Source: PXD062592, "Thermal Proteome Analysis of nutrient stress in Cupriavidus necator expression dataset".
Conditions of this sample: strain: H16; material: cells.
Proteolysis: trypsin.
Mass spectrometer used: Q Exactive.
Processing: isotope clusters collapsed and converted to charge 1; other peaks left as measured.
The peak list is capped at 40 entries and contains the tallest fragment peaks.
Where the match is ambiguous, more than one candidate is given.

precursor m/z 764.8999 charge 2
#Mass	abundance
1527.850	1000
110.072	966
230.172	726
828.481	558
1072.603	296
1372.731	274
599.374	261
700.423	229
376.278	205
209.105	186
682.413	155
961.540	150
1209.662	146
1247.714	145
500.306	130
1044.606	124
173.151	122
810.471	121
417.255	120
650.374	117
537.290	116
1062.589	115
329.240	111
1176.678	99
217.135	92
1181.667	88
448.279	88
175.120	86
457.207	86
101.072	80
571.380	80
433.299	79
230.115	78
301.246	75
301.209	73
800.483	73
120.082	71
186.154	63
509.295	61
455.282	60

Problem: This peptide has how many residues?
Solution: It contains 12 residues.

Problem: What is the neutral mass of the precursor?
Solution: The value is 1527.785 Da, the product of (m/z − 1.00728) and 2.

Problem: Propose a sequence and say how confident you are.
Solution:
  (tmt)-VNGVTQPFHAET	firm, 99%

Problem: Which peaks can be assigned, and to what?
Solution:
imm Q	101.07
imm H	110.07
imm F	120.08
int. HA	209.11
int. TQ	230.12
intact tag	230.17
a1	301.25
b1	329.24
y4	457.21
b3	500.31
a4	571.38
b4	599.37
b5-H2O	682.41
b5	700.42
a6	800.48
b6-H2O	810.47
b6	828.48
a8	1044.61
b8	1072.60
a9	1181.67
b9	1209.66

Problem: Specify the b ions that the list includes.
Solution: b1, b3, b4, b5, b6, b8 and b9.

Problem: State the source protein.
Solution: Pyruvate dehydrogenase E1 component (pdhA, Q59097), residues 54 to 65.

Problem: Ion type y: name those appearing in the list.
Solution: y4.